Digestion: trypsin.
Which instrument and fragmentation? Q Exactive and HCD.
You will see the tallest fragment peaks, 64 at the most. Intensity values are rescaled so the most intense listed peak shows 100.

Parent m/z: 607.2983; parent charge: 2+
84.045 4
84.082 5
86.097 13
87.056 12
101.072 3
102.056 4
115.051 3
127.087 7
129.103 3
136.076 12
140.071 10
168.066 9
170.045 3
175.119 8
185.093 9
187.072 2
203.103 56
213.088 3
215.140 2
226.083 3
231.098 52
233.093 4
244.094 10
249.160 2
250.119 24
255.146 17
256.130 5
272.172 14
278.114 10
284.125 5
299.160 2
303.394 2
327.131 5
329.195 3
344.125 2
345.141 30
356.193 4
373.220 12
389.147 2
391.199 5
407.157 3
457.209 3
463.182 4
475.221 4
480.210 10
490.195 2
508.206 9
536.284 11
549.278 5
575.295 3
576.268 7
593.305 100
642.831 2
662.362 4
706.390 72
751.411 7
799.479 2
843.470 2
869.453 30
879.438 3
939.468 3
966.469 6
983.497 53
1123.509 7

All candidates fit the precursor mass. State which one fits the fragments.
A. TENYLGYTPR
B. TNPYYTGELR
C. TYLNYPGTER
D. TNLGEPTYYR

TENYLGYTPR (A). The b and y ion matches total 11 for A, 1 for B, 1 for C and 1 for D.

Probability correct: 0.99
Peaks accounted for:
m/z 175.119: y1
m/z 272.172: y2
m/z 373.220: y3
m/z 536.284: y4
m/z 593.305: y5
m/z 706.390: y6
m/z 869.453: y7
m/z 983.497: y8
m/z 231.098: b2
m/z 345.141: b3
m/z 508.206: b4
m/z 255.146: y2-NH3
m/z 356.193: y3-NH3
m/z 575.295: y5-H2O
m/z 966.469: y8-NH3
m/z 213.088: b2-H2O
m/z 327.131: b3-H2O
m/z 490.195: b4-H2O
m/z 203.103: a2
m/z 480.210: a4
m/z 226.083: internal EN-H2O
m/z 244.094: internal EN
m/z 250.119: internal NY-CO
m/z 278.114: internal NY
m/z 389.147: internal ENY-H2O
m/z 391.199: internal NYL
m/z 407.157: internal ENY
m/z 84.045: immonium E-H2O
m/z 86.097: immonium L/I
m/z 87.056: immonium N
m/z 102.056: immonium E
m/z 136.076: immonium Y